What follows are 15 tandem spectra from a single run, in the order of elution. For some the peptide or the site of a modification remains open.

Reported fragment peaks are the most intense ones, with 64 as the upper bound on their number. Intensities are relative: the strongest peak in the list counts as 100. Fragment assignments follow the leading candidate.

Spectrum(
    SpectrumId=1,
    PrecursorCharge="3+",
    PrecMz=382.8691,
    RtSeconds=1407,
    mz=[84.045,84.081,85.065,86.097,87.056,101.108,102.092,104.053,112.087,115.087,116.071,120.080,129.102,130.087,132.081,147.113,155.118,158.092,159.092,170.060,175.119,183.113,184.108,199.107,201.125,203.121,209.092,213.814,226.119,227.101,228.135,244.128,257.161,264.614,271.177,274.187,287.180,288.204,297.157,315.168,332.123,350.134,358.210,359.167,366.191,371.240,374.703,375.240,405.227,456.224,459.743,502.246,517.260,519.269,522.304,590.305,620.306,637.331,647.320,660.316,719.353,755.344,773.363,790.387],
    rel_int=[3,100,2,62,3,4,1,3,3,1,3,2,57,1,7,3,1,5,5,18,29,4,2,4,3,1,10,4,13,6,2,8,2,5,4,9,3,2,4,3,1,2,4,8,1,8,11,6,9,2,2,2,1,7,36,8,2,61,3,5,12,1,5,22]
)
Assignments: 175.119 is y1; 274.187 is y2; 405.227 is y3; 203.121 is y3++; 519.269 is y4; 590.305 is y5; 719.353 is y6; 790.387 is y7; 459.743 is y8++; 517.260 is y9++; 158.092 is y1-NH3; 257.161 is y2-NH3; 502.246 is y4-NH3; 773.363 is y7-NH3; 201.125 is a2; 315.168 is internal DKA; 84.045 is E-H2O immonium; 84.081 is K-NH3 immonium; 86.097 is L/I immonium; 87.056 is N immonium; 101.108 is K immonium; 104.053 is M immonium; 112.087 is R-NH3 immonium
Interpretation: IDKAEANMVR (75%); something unlisted (25%)
Observed mass: 1145.585 Da

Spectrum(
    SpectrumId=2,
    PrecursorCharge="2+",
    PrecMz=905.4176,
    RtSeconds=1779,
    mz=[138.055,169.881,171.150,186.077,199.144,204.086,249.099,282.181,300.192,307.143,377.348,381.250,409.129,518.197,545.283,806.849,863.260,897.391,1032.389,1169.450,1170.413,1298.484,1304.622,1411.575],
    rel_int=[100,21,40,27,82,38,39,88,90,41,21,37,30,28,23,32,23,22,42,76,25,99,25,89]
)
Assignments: 307.143 is y2; 1032.389 is y8; 1169.450 is y9; 1298.484 is y10; 1411.575 is y11; 199.144 is b2; 300.192 is b3; 282.181 is b3-H2O; 381.250 is b4-H2O; 171.150 is a2
Interpretation: VVTVIEHTQC(cam)DAQC(cam)K and a sodium ion in place of a proton (+21.982 Da), position not fixed by the fragments (90%)
Observed mass: 1808.821 Da

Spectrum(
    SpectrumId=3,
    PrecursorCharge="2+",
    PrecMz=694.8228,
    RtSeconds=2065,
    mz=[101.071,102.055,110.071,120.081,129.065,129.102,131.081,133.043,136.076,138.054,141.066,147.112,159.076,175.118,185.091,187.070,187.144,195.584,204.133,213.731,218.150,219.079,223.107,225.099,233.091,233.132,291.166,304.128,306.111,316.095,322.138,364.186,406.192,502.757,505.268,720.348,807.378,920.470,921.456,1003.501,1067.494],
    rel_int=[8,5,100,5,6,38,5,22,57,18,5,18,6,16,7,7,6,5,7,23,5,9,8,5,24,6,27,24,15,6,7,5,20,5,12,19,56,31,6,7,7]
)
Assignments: 147.112 is y1; 204.133 is y2; 291.166 is y3; 406.192 is y4; 505.268 is y5; 720.348 is y7; 807.378 is y8; 920.470 is y9; 1067.494 is y10; 322.138 is b3; 129.102 is y1-H2O; 1003.501 is y10-CH4SO; 233.091 is b2-H2O; 304.128 is b3-H2O; 223.107 is a2; 131.081 is internal SA-CO; 141.066 is internal SA-H2O; 159.076 is internal SA; 219.079 is internal AM(ox); 306.111 is internal SAM(ox); 101.071 is Q immonium; 136.076 is Y immonium
Interpretation: YSAM(ox)LSSQVDSGK (75%); something unlisted (25%)
Observed mass: 1387.631 Da

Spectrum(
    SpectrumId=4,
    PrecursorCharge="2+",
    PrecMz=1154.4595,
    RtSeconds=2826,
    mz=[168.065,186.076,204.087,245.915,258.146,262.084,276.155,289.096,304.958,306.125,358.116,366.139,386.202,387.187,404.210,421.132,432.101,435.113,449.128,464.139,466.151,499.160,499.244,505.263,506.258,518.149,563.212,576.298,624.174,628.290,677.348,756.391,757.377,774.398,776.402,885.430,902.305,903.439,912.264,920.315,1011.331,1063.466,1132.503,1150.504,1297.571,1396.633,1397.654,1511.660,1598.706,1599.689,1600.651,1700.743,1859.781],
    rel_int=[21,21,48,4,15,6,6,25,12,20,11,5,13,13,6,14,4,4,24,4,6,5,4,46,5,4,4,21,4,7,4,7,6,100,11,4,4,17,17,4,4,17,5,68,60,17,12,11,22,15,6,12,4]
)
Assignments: 276.155 is y2; 404.210 is y3; 505.263 is y4; 576.298 is y5; 677.348 is y6; 774.398 is y7; 903.439 is y8; 1063.466 is y9; 1150.504 is y10; 1297.571 is y11; 1396.633 is y12; 1511.660 is y13; 1598.706 is y14; 1859.781 is y16; 289.096 is b3; 449.128 is b4; 912.264 is b8; 1011.331 is b9; 258.146 is y2-H2O; 386.202 is y3-H2O; 387.187 is y3-NH3; 756.391 is y7-H2O; 757.377 is y7-NH3; 885.430 is y8-H2O; 1132.503 is y10-H2O; 421.132 is a4; 262.084 is internal C(cam)T; 435.113 is internal GGC(cam)C(cam); 628.290 is internal PTATQE
Interpretation: C(pam)GGC(cam)C(cam)TSDVFSC(cam)EPTATQEK (70%); something unlisted (30%)
Observed mass: 2306.904 Da

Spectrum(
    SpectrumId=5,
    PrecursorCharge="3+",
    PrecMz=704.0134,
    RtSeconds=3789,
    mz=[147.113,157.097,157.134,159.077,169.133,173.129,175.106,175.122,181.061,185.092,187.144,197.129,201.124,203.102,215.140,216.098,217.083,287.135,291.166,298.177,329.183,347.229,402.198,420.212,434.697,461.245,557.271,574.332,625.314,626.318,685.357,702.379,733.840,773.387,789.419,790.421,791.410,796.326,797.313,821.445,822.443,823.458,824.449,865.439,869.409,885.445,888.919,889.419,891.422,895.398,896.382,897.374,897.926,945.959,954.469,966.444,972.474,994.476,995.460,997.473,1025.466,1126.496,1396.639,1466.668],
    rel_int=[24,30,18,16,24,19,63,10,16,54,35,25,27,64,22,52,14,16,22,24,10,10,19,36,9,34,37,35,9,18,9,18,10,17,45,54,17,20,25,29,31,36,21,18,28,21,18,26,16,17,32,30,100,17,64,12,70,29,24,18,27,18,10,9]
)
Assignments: none
Interpretation: no reliable match
Observed mass: 2109.018 Da

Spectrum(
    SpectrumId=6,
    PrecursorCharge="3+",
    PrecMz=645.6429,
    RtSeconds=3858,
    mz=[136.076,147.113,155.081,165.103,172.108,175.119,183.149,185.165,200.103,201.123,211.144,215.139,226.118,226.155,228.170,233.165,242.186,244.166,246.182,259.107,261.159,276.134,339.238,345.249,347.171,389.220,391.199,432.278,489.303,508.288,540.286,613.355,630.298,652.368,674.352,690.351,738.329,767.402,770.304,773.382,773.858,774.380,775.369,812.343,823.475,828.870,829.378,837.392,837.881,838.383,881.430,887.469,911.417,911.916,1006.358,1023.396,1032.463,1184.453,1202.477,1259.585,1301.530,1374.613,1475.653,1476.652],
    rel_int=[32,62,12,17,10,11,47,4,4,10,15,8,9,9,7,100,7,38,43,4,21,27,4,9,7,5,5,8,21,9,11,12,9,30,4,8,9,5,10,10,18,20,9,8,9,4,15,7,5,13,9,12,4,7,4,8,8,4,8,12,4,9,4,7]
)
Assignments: 147.113 is y1; 246.182 is y2; 345.249 is y3; 432.278 is y4; 489.303 is y5; 652.368 is y6; 767.402 is y7; 881.430 is y8; 1032.463 is y9; 1259.585 is y12; 630.298 is y12++; 1374.613 is y13; 1475.653 is y14; 738.329 is y14++; 773.858 is y15++; 837.881 is y16++; 911.417 is y17++; 261.159 is b2; 389.220 is b3; 228.170 is y2-H2O; 828.870 is y16-H2O++; 829.378 is y16-NH3++; 233.165 is a2; 172.108 is internal QA-CO; 200.103 is internal QA; 276.134 is internal FQ; 347.171 is internal FQA; 136.076 is Y immonium; 911.916 is y17++ 13C; 1476.652 is y14 13C
Interpretation: IFQATDGGIENDYGSVVK plus a sodium ion in place of a proton (+21.982 Da), site not determined (90%)
Observed mass: 1933.907 Da

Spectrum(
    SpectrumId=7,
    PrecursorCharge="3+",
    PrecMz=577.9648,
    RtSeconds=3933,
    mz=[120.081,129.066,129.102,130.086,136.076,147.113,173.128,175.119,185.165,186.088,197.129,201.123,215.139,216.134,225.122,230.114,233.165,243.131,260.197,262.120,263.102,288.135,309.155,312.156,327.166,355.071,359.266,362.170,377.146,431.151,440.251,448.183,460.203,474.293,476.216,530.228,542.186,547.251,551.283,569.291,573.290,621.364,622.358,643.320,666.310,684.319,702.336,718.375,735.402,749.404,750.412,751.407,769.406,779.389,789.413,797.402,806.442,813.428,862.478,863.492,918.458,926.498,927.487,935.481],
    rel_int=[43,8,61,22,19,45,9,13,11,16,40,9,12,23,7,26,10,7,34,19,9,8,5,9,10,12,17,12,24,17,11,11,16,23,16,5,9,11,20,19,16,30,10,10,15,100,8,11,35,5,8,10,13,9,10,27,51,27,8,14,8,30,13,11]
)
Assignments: 147.113 is y1; 260.197 is y2; 359.266 is y3; 474.293 is y4; 621.364 is y5; 735.402 is y6; 806.442 is y7; 935.481 is y8; 243.131 is b2; 569.291 is b5; 684.319 is b6; 797.402 is b7; 129.102 is y1-H2O; 130.086 is y1-NH3; 718.375 is y6-NH3; 789.413 is y7-NH3; 918.458 is y8-NH3; 573.290 is y10-H2O++; 225.122 is b2-H2O; 312.156 is b3-H2O; 440.251 is b4-H2O; 551.283 is b5-H2O; 666.310 is b6-H2O; 779.389 is b7-H2O; 215.139 is a2; 769.406 is a7; 173.128 is internal IS-CO; 186.088 is internal AN; 201.123 is internal IS; 216.134 is internal SK; 262.120 is internal NF; 263.102 is internal FD; 309.155 is internal SKE(-h2o)-H2O; 327.166 is internal SKE(-h2o); 362.170 is internal FDV; 377.146 is internal NFD; 448.183 is internal ANFD; 476.216 is internal NFDV; 120.081 is F immonium
Interpretation: EISKE(-h2o)DLEANFDVIK (45%); EISKED(-h2o)LEANFDVIK (20%); EIS(-h2o)KEDLEANFDVIK (20%); E(-h2o)ISKEDLEANFDVIK (5%)
Positional isomers that this scan does not fully resolve.
Observed mass: 1730.873 Da

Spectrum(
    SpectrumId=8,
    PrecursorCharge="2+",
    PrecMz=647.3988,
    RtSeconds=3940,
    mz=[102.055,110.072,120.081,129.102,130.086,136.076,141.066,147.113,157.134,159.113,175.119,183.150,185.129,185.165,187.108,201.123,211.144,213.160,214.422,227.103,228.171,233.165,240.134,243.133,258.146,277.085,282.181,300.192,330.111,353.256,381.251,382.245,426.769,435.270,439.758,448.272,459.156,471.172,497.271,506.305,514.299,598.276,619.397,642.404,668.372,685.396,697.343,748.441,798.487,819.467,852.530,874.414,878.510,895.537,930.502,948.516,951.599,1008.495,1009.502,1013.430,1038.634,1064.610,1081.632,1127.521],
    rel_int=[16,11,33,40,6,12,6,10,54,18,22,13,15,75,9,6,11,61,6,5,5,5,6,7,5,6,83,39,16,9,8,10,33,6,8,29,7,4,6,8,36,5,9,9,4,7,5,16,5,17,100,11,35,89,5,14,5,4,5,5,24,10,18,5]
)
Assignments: 175.119 is y1; 514.299 is y4; 685.396 is y5; 798.487 is y6; 895.537 is y7; 448.272 is y7++; 1081.632 is y9; 213.160 is b2; 300.192 is b3; 497.271 is y4-NH3; 668.372 is y5-NH3; 878.510 is y7-NH3; 439.758 is y7-NH3++; 1064.610 is y9-NH3; 282.181 is b3-H2O; 381.251 is b4-H2O; 185.165 is a2; 159.113 is internal VS-CO; 183.150 is internal PL-CO; 187.108 is internal VS; 211.144 is internal PL; 243.133 is internal IE; 382.245 is internal PLK(carb); 102.055 is E immonium
Interpretation: LVSVPLK(carb)PIER (90%)
Chemical formula: C59H104N16O16
Calculated mass: 1292.7816 Da
Observed mass: 1292.783 Da
Residues whose order the peaks leave open: L1-V2, P8-E10

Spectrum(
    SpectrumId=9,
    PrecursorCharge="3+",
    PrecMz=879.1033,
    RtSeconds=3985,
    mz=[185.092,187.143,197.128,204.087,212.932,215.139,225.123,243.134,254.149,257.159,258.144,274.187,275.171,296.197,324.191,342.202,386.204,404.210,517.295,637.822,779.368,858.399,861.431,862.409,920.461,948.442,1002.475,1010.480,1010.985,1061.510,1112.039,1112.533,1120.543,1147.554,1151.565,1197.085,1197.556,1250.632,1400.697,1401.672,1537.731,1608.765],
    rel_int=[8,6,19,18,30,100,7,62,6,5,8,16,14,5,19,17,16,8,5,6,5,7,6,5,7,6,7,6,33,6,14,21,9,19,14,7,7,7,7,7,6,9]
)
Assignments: none
Interpretation: no peptide assigned
Observed mass: 2634.288 Da

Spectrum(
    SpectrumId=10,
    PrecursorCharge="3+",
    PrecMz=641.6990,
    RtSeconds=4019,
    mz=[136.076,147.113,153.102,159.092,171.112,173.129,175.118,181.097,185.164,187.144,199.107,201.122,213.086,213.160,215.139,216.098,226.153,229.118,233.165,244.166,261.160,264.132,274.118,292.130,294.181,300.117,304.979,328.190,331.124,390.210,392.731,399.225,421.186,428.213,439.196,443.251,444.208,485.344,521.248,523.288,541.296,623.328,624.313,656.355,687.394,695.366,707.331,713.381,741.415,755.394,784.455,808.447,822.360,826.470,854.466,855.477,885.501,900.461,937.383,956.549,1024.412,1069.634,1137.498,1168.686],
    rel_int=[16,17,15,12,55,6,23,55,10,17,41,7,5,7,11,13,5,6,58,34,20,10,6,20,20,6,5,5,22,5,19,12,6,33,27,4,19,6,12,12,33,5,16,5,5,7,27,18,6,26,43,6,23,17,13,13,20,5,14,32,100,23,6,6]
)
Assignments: 147.113 is y1; 244.166 is y2; 485.344 is y4; 687.394 is y6; 784.455 is y7; 392.731 is y7++; 885.501 is y8; 443.251 is y8++; 956.549 is y9; 1069.634 is y10; 1168.686 is y11; 199.107 is b2; 399.225 is b4; 755.394 is b7; 854.466 is b8; 226.153 is y2-H2O; 181.097 is b2-H2O; 294.181 is b3-H2O; 171.112 is a2; 826.470 is a8; 300.117 is internal PSD; 331.124 is internal SQD; 428.213 is internal PSDK; 444.208 is internal ISQD; 541.296 is internal PSDKL
Interpretation: (+26)-ATISQDLVLATPSDKLPK (90%)
Calculated mass: 1922.0724 Da
Observed mass: 1922.075 Da
Residues whose order the peaks leave open: A1-T2, I3-S4, Q5-L7, S13-D14, K15-L16

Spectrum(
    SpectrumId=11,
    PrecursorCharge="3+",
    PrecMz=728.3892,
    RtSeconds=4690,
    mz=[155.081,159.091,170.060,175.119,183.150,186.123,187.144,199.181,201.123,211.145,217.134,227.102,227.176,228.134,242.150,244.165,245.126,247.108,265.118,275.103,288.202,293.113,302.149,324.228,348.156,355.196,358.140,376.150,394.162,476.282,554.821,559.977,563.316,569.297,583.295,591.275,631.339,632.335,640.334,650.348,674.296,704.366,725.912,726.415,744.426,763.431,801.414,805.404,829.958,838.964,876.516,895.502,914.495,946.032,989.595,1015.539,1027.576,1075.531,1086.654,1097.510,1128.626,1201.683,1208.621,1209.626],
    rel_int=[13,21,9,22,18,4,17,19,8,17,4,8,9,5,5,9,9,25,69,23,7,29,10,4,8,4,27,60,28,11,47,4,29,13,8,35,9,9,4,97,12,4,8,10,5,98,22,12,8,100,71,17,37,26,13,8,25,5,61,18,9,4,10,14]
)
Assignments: 175.119 is y1; 476.282 is y4; 563.316 is y5; 650.348 is y6; 763.431 is y7; 876.516 is y8; 989.595 is y9; 1086.654 is y10; 725.912 is y13++; 838.964 is y15++; 895.502 is y16++; 946.032 is y17++; 293.113 is b2; 394.162 is b3; 1097.510 is b9; 245.126 is y2-NH3; 632.335 is y6-H2O; 829.958 is y15-H2O++; 275.103 is b2-H2O; 376.150 is b3-H2O; 265.118 is a2; 183.150 is internal LP-CO; 199.181 is internal LL-CO; 201.123 is internal LS; 211.145 is internal LP; 227.102 is internal PE; 227.176 is internal LL; 324.228 is internal PLL; 348.156 is internal D(na)PL; 355.196 is internal PEK; 591.275 is internal PEKVD(na); 726.415 is y13++ 13C
Interpretation: EYTLPEKVDPLLLSSTLSR + a sodium ion in place of a proton (+21.982 Da) (site open) (90%)
Observed mass: 2182.146 Da

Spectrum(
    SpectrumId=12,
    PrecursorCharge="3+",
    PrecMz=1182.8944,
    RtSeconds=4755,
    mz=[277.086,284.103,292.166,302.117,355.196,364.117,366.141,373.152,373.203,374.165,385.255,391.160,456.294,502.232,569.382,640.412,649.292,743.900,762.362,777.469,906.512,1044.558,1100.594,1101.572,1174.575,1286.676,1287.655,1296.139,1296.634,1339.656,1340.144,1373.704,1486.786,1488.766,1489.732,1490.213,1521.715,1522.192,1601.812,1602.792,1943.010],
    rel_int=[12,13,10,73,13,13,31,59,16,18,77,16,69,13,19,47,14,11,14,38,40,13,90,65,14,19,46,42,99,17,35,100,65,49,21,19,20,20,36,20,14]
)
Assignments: 385.255 is y3; 456.294 is y4; 569.382 is y5; 640.412 is y6; 777.469 is y7; 906.512 is y8; 1100.594 is y10; 1286.676 is y11; 1373.704 is y12; 1486.786 is y13; 743.900 is y13++; 1601.812 is y14; 1296.139 is y22++; 1339.656 is y23++; 391.160 is b4; 302.117 is b3-H2O; 373.152 is b4-H2O; 277.086 is internal M(ox)E; 364.117 is internal SM(ox)E; 502.232 is internal PFEQ; 649.292 is internal PFEQF; 1296.634 is y22++ 13C
Interpretation: MSTALSM(ox)ESPFEQFNNLDISWGHEHAIAPLR as its M+2 isotope (40%); MSTALSM(ox)ESPFEQFN(deam)NLDISWGHEHAIAPLR as its M+1 isotope (30%); MSTALSM(ox)ESPFEQFNN(deam)LDISWGHEHAIAPLR as its M+1 isotope (15%); MSTALSM(ox)ESPFEQ(deam)FNNLDISWGHEHAIAPLR as its M+1 isotope (10%)
A deamidated peptide is hard to tell from a heavier isotope of the unmodified one.
Observed mass: 3545.661 Da (M+2 peak)

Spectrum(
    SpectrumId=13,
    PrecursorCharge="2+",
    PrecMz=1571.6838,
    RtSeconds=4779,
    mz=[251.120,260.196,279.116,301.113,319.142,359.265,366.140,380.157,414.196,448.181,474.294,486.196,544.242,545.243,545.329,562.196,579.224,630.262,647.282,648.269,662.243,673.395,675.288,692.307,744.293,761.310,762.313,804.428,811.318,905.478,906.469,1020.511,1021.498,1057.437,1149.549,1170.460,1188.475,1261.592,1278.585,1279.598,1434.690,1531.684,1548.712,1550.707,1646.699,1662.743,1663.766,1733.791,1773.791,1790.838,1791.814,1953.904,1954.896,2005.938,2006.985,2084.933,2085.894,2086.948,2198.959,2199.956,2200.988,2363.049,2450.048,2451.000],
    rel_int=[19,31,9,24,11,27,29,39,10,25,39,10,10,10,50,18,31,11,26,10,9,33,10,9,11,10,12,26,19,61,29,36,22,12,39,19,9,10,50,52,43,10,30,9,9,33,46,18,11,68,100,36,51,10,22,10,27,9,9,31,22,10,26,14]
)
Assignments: 260.196 is y2; 359.265 is y3; 474.294 is y4; 545.329 is y5; 673.395 is y6; 804.428 is y7; 905.478 is y8; 1020.511 is y9; 1149.549 is y10; 1278.585 is y11; 1434.690 is y13; 1548.712 is y14; 1662.743 is y15; 1733.791 is y16; 1790.838 is y17; 1953.904 is y18; 2084.933 is y19; 2199.956 is y20; 2363.049 is y21; 2450.048 is y22; 279.116 is b2; 579.224 is b5; 692.307 is b6; 1057.437 is b9; 1188.475 is b10; 1531.684 is y14-NH3; 1773.791 is y17-NH3; 562.196 is b5-NH3; 675.288 is b6-NH3; 762.313 is b7-NH3; 1170.460 is b10-H2O; 2451.000 is b22-H2O; 251.120 is a2; 301.113 is internal GNE; 319.142 is internal FGN; 414.196 is internal GNEL; 448.181 is internal FGNE; 1279.598 is y11 13C; 1954.896 is y18 13C
Interpretation: MFGNELSYN(deam)MYGANNGVEEDTMQADVLK as its M+1 isotope (90%)
Chemical formula: C133H201N33O49S3
Calculated mass: 3140.3413 Da
Observed mass: 3141.353 Da (M+1 peak)
Residues whose order the peaks leave open: M1-F2, G3-E5, G16-V17, L27-K28

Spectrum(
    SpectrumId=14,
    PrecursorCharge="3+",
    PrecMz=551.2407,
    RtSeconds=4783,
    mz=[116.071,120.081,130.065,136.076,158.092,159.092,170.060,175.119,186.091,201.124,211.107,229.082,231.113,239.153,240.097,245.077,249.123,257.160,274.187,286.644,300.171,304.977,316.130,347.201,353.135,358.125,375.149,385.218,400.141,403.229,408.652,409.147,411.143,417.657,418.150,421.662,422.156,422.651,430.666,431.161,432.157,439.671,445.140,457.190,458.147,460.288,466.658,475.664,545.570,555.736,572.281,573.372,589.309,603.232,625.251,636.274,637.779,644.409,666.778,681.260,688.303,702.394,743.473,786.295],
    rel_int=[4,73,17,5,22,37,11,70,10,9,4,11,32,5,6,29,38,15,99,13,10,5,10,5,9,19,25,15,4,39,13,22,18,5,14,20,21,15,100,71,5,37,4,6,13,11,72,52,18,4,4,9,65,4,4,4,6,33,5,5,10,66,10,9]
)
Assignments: 175.119 is y1; 274.187 is y2; 403.229 is y3; 589.309 is y4; 702.394 is y5; 637.779 is y10++; 688.303 is y11++; 158.092 is y1-NH3; 257.160 is y2-NH3; 385.218 is y3-H2O; 572.281 is y4-NH3; 286.644 is y4-NH3++; 555.736 is y9-NH3++; 249.123 is a2; 545.570 is prec-NH3+++; 300.171 is internal LW; 316.130 is internal WE; 120.081 is F immonium; 159.092 is W immonium
Interpretation: EFTFQSGDLWEVR with a calcium ion in place of two protons (+37.947 Da) (unlocalised) (90%)
Observed mass: 1650.700 Da

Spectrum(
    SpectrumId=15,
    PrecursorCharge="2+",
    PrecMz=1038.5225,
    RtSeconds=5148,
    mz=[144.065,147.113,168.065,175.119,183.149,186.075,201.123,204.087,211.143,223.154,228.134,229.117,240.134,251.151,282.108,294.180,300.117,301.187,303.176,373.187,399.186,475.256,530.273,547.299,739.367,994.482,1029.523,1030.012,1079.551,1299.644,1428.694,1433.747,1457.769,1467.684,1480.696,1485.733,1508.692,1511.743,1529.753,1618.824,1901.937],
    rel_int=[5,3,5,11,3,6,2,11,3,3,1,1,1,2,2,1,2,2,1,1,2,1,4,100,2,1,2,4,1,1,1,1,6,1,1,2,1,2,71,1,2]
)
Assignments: 175.119 is y1; 303.176 is y2; 547.299 is y4; 211.143 is b2; 475.256 is b4; 739.367 is b6; 1529.753 is b13; 1901.937 is b16; 530.273 is y4-NH3; 294.180 is b3-H2O; 1511.743 is b13-H2O; 183.149 is a2; 1029.523 is prec-H2O++; 1030.012 is prec-NH3++; 373.187 is internal PFQ
Interpretation: IPTYLEQGLTLYDPFQR with a sodium ion in place of a proton (+21.982 Da); the site is not settled (40%); something unlisted (60%)
Observed mass: 2075.030 Da

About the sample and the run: The origin of the sample is Dreissena polymorpha. The enzyme used for digestion was trypsin. The spectra were recorded on Q Exactive HF.